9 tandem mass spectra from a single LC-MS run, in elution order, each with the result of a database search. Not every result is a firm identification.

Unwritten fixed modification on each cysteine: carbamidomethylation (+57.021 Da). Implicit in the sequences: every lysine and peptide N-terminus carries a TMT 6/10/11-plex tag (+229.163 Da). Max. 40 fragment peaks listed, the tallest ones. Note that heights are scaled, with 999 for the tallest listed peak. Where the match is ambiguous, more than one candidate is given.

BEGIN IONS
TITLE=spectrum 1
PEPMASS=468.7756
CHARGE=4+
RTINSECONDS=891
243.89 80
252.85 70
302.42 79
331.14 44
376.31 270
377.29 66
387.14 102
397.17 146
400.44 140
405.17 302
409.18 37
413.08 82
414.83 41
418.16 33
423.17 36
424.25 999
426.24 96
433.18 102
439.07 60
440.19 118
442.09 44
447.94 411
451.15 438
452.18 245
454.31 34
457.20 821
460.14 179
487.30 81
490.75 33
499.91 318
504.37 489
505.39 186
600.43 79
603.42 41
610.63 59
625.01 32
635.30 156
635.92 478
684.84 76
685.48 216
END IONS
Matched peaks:
ion	m/z
y1 +K	376.31
y2 +Q	504.37
y2^2	252.85
y3 +V	603.42
b7^2	635.30
b7^3	424.25
b8^2 +V	684.84
b8^3	457.20
b9^3 +Q	499.91
y2-NH3	487.30
y8^3 or b6^3	400.44
y1 isotope	377.29
y2 isotope	505.39
Rank 1: SKHEEEAVQK (confidence 0.90)
Mods: only the fixed ones; Backbone bonds with an ion: 3 of 9; Organism: Homo sapiens; Order not shown by the fragments: S1-A7

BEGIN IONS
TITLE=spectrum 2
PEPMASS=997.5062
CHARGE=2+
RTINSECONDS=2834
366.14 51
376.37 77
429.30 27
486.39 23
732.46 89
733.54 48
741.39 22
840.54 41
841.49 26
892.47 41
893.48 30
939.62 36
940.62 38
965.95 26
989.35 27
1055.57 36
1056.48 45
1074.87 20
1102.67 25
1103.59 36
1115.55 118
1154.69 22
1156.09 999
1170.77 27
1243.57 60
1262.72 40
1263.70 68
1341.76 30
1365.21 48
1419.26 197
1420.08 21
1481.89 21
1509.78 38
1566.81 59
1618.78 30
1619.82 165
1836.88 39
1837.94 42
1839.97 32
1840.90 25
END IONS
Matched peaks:
ion	m/z
y1 +K	376.37
y5	732.46
y6 +C	892.47
y7 +Y	1055.57
y8 +V	1154.69
b2 +AQ	429.30
b3 +G	486.39
b7	840.54
b8 +V	939.62
b9 +Y	1102.67
b10 +C	1262.72
b14	1618.78
b11-H2O	1341.76
y5 isotope	733.54
b7 isotope	841.49
y6 isotope	893.48
Rank 1: AQGPAGEVYCPSGDK (confidence 0.90)
Mods: only the fixed ones; Backbone bonds with an ion: 7 of 14; Organism: Homo sapiens; Order not shown by the fragments: A1-Q2, P4-E7, P11-D14

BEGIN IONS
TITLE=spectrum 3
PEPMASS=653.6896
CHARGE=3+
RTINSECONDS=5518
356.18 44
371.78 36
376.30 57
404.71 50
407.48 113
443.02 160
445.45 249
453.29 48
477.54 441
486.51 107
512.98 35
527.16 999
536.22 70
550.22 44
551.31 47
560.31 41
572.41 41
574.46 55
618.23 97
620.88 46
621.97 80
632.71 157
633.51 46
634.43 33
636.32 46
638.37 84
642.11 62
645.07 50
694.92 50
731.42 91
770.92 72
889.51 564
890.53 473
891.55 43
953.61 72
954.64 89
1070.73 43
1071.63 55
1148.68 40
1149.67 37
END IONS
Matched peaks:
ion	m/z
y4	550.22
y7 +PIE	889.51
y7^2	445.45
b6^2	407.48
b7^2 +A	443.02
b8^2 +S	486.51
b9 +V	1070.73
b8-H2O	953.61
b8-NH3	954.64
b8-H2O^2	477.54
b9-H2O^2	527.16
Rank 1: VVSVQAASVPIECSQR (confidence 0.60)

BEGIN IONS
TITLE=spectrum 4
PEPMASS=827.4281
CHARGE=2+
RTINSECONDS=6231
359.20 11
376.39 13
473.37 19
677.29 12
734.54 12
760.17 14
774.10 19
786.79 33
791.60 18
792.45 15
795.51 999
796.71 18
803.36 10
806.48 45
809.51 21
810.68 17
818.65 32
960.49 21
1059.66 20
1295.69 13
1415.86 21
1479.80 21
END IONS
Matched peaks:
ion	m/z
b6	960.49
b7 +V	1059.66
b11	1479.80
y6-NH3	677.29
precursor-H2O^2	818.65
Rank 1: EFNNLLVM(+15.99)GTDR (confidence 0.90)
Mods: oxidation on M8; Backbone bonds with an ion: 3 of 11; Organism: Homo sapiens; Order not shown by the fragments: E1-L6, M8-D11

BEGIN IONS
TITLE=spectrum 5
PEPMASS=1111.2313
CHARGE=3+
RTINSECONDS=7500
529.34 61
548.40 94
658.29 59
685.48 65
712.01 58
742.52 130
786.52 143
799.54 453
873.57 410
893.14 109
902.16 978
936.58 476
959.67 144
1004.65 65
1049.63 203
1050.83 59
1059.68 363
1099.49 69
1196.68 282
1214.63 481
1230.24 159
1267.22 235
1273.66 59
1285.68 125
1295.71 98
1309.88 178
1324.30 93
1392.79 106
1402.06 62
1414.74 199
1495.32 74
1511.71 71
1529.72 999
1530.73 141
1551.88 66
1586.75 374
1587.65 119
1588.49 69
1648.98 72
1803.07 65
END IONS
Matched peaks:
ion	m/z
y3 +TAK	548.40
y4 +H	685.48
y5 +G	742.52
y6 +G	799.54
y7 +H	936.58
y8 +I	1049.63
y9 +F	1196.68
y10 +L	1309.88
y11^2 +L	712.01
y12 +E	1551.88
y13 +P	1648.98
y15 +GP	1803.07
y15^2	902.16
y16^2 +D	959.67
y18^2 +AE	1059.68
y21^2 +PED	1230.24
y22^2 +S	1273.66
y24^2 +EQ	1402.06
y26^2 +GE	1495.32
b3 +IGE	529.34
b4 +E	658.29
b5 +Q	786.52
b8 +SPE	1099.49
b9 +D	1214.63
b10 +A	1285.68
b11 +E	1414.74
b12 +D	1529.72
b13 +G	1586.75
b21^2	1267.22
b22^2 +G	1295.71
b23^2 +G	1324.30
b24^2 +H	1392.79
y15-H2O^2	893.14
b12-H2O	1511.71
y14^2 or b6	873.57
y8 isotope	1050.83
b12 isotope	1530.73
b13 isotope	1587.65
Rank 1: IGEEQSPEDAEDGPPELLFIHGGHTAK (confidence 0.99)
Mods: only the fixed ones; Backbone bonds with an ion: 22 of 26; Organism: Homo sapiens; Order not shown by the fragments: G2-E3, P7-E8, T25-K27

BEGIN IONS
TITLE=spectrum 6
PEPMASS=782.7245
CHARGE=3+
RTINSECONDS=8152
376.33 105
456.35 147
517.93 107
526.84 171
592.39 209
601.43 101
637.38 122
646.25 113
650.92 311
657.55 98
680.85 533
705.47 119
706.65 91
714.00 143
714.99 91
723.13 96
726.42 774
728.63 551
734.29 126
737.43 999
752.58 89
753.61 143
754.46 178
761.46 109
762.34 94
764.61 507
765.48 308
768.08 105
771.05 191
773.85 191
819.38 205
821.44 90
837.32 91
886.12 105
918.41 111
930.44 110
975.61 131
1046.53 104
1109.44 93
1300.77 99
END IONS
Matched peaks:
ion	m/z
y6	705.47
y7 +N	819.38
y8 +V	918.41
y9 +Q	1046.53
b8^2	601.43
b9 +V	1300.77
b9^2	650.92
b11^2 +QV	764.61
b12^2 +N	821.44
b13^2 +E	886.12
Rank 1: YTVQFTTMVQVNEETGNR (confidence 0.60)

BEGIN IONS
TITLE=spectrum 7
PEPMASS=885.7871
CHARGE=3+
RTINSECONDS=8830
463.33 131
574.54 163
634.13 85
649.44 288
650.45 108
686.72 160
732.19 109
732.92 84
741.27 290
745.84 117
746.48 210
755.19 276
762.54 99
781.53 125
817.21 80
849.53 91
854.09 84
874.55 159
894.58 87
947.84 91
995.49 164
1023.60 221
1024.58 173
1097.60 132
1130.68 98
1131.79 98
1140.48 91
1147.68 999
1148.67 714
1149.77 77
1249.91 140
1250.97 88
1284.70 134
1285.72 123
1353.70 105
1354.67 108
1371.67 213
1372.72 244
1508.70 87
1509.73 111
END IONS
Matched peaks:
ion	m/z
y2 +SK	463.33
y4 +GE	649.44
y5 +I	762.54
y6 +S	849.53
y9 +PSN	1147.68
y9^2	574.54
y13^2	817.21
b5	781.53
b6 +L	894.58
b7 +E	1023.60
b11	1508.70
b11^2	755.19
b15^2	947.84
y9-NH3	1130.68
b19^2 or y19^2	1140.48
b9 or y10	1284.70
b10-H2O or y11-H2O	1353.70
b10-NH3 or y11-NH3	1354.67
y11 or b10	1371.67
y4 isotope	650.45
b7 isotope	1024.58
y9 isotope	1148.67
Rank 1: FFGEALEFNSHPSNSIGESK (confidence 0.99)
Mods: only the fixed ones; Backbone bonds with an ion: 8 of 19; Organism: Homo sapiens; Order not shown by the fragments: F1-A5, F8-H11, P12-N14, G17-E18, S19-K20

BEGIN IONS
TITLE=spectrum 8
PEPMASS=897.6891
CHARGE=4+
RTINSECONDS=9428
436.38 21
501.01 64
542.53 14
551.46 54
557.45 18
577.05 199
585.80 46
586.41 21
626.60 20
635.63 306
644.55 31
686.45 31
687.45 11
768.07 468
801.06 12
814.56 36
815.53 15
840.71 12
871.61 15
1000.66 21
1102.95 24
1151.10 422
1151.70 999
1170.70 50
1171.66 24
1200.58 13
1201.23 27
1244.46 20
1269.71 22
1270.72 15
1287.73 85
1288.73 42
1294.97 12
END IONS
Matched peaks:
ion	m/z
y20^2	1102.95
y21^2 +P	1151.10
y21^3	768.07
y23^2 +SV	1244.46
b3 +VEV	557.45
b4 +E	686.45
b5 +Q	814.56
b6^2 +G	436.38
b7 +E	1000.66
b8^2 +T	551.46
b10 +SV	1287.73
b10^2	644.55
b9-H2O	1170.70
b10-H2O	1269.71
b4 isotope	687.45
b5 isotope	815.53
b10 isotope	1288.73
Rank 1: VEVEQGETSVPPGSALVGPSCVMDDFRDPQR (confidence 0.90)
Mods: only the fixed ones; Backbone bonds with an ion: 8 of 30; Organism: Homo sapiens; Order not shown by the fragments: V1-V3, S9-V10, P12-R31

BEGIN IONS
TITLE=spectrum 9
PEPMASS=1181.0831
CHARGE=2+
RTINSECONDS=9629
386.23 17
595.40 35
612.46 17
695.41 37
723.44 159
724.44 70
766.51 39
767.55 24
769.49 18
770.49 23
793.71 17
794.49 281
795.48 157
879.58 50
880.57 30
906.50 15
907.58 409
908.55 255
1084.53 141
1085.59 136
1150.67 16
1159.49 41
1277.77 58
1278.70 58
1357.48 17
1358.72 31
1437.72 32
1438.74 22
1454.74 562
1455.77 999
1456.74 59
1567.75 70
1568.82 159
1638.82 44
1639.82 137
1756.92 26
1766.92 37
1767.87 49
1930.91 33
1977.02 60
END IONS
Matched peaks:
ion	m/z
y3 +PNR	386.23
y6 +YGY	769.49
y9 +PSM	1084.53
y12 +PCL	1454.74
y13 +L	1567.75
y14 +A	1638.82
y15 +Q	1766.92
b3 +TTY	595.40
b4 +Q	723.44
b5 +A	794.49
b6 +L	907.58
b9 +PCL	1277.77
y12-NH3	1437.72
a4	695.41
a5	766.51
a6	879.58
b4 isotope	724.44
b5 isotope	795.48
b6 isotope	908.55
b9 isotope	1278.70
y12-NH3 isotope	1438.74
y15 isotope	1767.87
Rank 1: TTYQALPCLPSMYGYPNR (confidence 0.90)
Mods: only the fixed ones; Backbone bonds with an ion: 7 of 17; Organism: Homo sapiens; Order not shown by the fragments: T1-Y3, P7-L9, P10-M12, Y13-Y15, P16-R18

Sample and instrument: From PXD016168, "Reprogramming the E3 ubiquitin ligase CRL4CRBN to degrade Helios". Biological source: Homo sapiens. Recorded for this sample: run type: fraction series; strain: Jurkat; material: cells; health: T-cell acute lymphoblastic leukemia cell line; time: 4 hours; tmt channels: vehicle (DMSO) x3, ALV1 1 µM, ALV2 1 µM; fraction: 15. Protein cleavage by trypsin. Peptides were fragmented with CID and the spectra were recorded on Orbitrap Fusion Lumos. Fragment masses are of low resolution, good to about 0.5 m/z.